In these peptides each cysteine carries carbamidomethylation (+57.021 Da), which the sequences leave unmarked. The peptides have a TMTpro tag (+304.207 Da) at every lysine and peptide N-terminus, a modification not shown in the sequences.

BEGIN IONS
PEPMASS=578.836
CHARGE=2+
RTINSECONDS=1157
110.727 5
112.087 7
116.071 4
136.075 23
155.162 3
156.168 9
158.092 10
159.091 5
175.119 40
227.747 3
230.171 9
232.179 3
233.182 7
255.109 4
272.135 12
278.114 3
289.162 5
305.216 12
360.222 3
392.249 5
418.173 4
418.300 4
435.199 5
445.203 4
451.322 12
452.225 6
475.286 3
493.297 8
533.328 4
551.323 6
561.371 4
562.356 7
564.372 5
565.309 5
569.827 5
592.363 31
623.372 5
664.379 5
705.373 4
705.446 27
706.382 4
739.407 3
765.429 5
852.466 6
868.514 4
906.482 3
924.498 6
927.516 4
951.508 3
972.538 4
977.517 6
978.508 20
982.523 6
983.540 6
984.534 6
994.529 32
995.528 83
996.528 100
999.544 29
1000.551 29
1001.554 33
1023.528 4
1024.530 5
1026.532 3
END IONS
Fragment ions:
- 175.12: y1+
- 289.16: y2+
- 452.23: y3+
- 565.31: y4+
- 664.38: y5+
- 765.43: y6+
- 392.25: b1+
- 493.30: b2+
- 592.36: b3+
- 705.45: b4+
- 868.51: b5+
- 158.09: y1-NH3+
- 272.14: y2-NH3+
- 435.20: y3-NH3+
- 475.29: b2-H2O+
- 564.37: a3+
- 569.83: precursor-H2O++
- 112.09: R-NH3 immonium
- 136.08: Y immonium
- 305.22: whole tag
Interpretation: STVLYNR (0.99)
Modifications: only the fixed ones | Formula: C45[13C]7H86N12[15N]2O15 | Theoretical neutral mass: 1155.6573 Da | Intensity explained: 30% | Cleavages seen: 6 of 6 | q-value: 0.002 | Taxon: Homo sapiens | Measured neutral mass: 1155.657 Da | Termini: one end was not made by the enzyme

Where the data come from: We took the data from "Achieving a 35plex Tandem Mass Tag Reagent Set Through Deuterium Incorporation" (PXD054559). Biological source: Homo sapiens. Experimental condition: material: cells. Digestion protease: trypsin. Fragmentation: HCD.